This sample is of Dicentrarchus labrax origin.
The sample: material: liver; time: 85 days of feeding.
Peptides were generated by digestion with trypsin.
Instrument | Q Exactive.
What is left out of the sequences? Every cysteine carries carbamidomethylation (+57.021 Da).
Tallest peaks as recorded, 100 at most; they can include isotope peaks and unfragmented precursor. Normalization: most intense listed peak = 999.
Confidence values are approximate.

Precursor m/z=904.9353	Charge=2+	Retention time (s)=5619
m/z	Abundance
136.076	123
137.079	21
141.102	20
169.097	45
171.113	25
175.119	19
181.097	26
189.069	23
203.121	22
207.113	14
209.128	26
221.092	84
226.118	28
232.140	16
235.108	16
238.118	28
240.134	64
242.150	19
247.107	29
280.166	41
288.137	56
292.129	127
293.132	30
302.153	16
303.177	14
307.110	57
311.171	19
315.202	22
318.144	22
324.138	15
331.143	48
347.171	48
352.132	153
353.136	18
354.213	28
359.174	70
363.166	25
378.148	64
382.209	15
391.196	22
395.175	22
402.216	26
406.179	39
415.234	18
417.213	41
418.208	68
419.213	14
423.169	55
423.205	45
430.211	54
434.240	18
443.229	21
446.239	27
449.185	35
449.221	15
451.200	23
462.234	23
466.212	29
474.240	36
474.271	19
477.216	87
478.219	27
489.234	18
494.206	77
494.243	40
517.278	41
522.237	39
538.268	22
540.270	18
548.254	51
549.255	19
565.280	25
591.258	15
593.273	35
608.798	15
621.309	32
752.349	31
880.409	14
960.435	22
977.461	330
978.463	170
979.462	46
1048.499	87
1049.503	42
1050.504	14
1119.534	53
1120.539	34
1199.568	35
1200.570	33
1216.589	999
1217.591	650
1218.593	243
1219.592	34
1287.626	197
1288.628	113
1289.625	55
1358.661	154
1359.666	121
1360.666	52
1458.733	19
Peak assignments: 175.119 is y1 +R | 232.140 is y2 +G | 303.177 is y3 +A | 474.240 is y5 +GN | 621.309 is y6 +F | 752.349 is y7 +M | 880.409 is y8 +Q | 977.461 is y9 +P | 489.234 is y9 2+ | 1048.499 is y10 +A | 1119.534 is y11 +A | 1216.589 is y12 +P | 608.798 is y12 2+ | 1287.626 is y13 +A | 1358.661 is y14 +A | 221.092 is b2 +YG | 352.132 is b3 +M | 451.200 is b4 +V | 522.237 is b5 +A | 593.273 is b6 +A | 960.435 is y9-NH3 | 1199.568 is y12-NH3 | 324.138 is a3 | 423.205 is a4 | 494.243 is a5 | 565.280 is a6 | 141.102 is internal AP-CO | 169.097 is internal AP | 171.113 is internal VA | 189.069 is internal GM | 226.118 is internal PQ | 240.134 is internal AAP | 242.150 is internal VAA | 288.137 is internal GMV | 302.153 is internal MVA | 311.171 is internal AAPA | 359.174 is internal GMVA | 136.076 is Y immonium | 137.079 is Y immonium isotope | 353.136 is b3 isotope | 978.463 is y9 isotope | 979.462 is y9 2nd isotope | 1049.503 is y10 isotope | 1050.504 is y10 2nd isotope | 1120.539 is y11 isotope | 1200.570 is y12-NH3 isotope | 1217.591 is y12 isotope | 1218.593 is y12 2nd isotope | 1219.592 is y12 3rd isotope | 1288.628 is y13 isotope | 1289.625 is y13 2nd isotope | 1359.666 is y14 isotope | 1360.666 is y14 2nd isotope
Best match: YGMVAAPAAPQMFGNAGR 99%
Intensity explained: 74% | Cleavages seen: 15 of 17 | Source protein: Sterol carrier protein 2 (scp2a, A0A8P4K8Q8) | Position in protein: 146-163 | Organism: Dicentrarchus labrax | Measured neutral mass: 1807.856 Da | Residues whose order the peaks leave open: Y1-G2, G14-N15